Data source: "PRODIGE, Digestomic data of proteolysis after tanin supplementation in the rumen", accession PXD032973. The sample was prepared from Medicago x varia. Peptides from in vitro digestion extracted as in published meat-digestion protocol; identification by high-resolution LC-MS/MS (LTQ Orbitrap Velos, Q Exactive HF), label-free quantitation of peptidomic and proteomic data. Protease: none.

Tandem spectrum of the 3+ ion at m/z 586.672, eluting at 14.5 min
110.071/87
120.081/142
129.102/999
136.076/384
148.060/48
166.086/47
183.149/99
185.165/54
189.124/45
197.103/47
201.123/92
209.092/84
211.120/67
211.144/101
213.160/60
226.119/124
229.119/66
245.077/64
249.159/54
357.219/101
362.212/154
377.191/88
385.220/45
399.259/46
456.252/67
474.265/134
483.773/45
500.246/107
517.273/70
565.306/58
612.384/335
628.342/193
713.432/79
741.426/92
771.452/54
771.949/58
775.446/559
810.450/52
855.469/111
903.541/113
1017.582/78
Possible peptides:
- VERDKLNKYGRPLLG (confidence 0.99)
Chemical formula: C78H132N24O22
Calculated mass: 1756.9948 Da
Share of listed intensity explained: 55%
Cleavages seen: 10 of 14
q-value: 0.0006
Measured neutral mass: 1756.994 Da
Residues whose order the peaks leave open: V1-E2, G10-R11, P12-L13, L14-G15
Fragment annotation: Y immonium at 136.076 | internal PL-CO at 183.149 | y2 at 189.124 | a2 at 201.123 | internal PL at 211.144 | b2 at 229.119 | b6-H2O++ at 362.212 | internal YGR at 377.191 | b3 at 385.220 | y4 at 399.259 | b8-NH3++ at 483.773 | b4 at 500.246 | b9-NH3++ at 565.306 | y6 at 612.384 | b5 at 628.342 | a6 at 713.432 | b6 at 741.426 | y7 at 775.446 | b7 at 855.469 | y8 at 903.541 | y9 at 1017.582